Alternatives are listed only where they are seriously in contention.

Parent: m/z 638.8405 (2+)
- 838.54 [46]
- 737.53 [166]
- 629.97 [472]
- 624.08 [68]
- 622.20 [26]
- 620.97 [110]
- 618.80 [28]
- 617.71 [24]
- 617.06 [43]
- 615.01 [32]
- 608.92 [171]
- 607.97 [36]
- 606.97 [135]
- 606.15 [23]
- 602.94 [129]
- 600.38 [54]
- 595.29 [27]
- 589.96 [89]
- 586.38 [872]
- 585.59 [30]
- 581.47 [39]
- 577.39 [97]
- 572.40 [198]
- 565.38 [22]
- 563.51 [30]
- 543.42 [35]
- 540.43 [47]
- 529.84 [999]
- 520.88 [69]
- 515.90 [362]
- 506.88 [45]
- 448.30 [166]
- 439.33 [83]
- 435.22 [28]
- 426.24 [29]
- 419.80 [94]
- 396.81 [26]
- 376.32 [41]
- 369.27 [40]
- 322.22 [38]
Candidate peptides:
1) [+229.1629]-ELAGHTGYLS, 99%
Chemical formula: C54[13C]4H90N13[15N]O18
Calculated monoisotopic mass: 1275.6662 Da
Bond coverage: 7 of 9
Protein: Guanine nucleotide-binding protein G(I)/G(S)/G(T) subunit beta-1 (GNB1, P62873)
Precursor neutral mass: 1275.666 Da
Order taken from the database: E1-A3
Peak identities:
- 838.54 [46] (b6)
- 737.53 [166] (b5)
- 629.97 [472] (p-H2O²⁺)
- 624.08 [68] (?)
- 622.20 [26] (?)
- 620.97 [110] (?)
- 618.80 [28] (?)
- 617.71 [24] (?)
- 617.06 [43] (?)
- 615.01 [32] (?)
- 608.92 [171] (?)
- 607.97 [36] (?)
- 606.97 [135] (?)
- 606.15 [23] (?)
- 602.94 [129] (?)
- 600.38 [54] (b4)
- 595.29 [27] (?)
- 589.96 [89] (?)
- 586.38 [872] (b9²⁺)
- 585.59 [30] (?)
- 581.47 [39] (?)
- 577.39 [97] (?)
- 572.40 [198] (a4)
- 565.38 [22] (?)
- 563.51 [30] (?)
- 543.42 [35] (b3)
- 540.43 [47] (y5)
- 529.84 [999] (b8²⁺)
- 520.88 [69] (?)
- 515.90 [362] (?)
- 506.88 [45] (?)
- 448.30 [166] (b7²⁺)
- 439.33 [83] (y4)
- 435.22 [28] (?)
- 426.24 [29] (?)
- 419.80 [94] (b6²⁺)
- 396.81 [26] (?)
- 376.32 [41] (?)
- 369.27 [40] (?)
- 322.22 [38] (?)

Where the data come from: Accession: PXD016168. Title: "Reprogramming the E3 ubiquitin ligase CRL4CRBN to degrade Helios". The sample comes from Homo sapiens. Proteolytic enzyme: trypsin. Spectra were recorded on Orbitrap Fusion Lumos using CID fragmentation. MS2 resolution: low (0.5 m/z tolerance).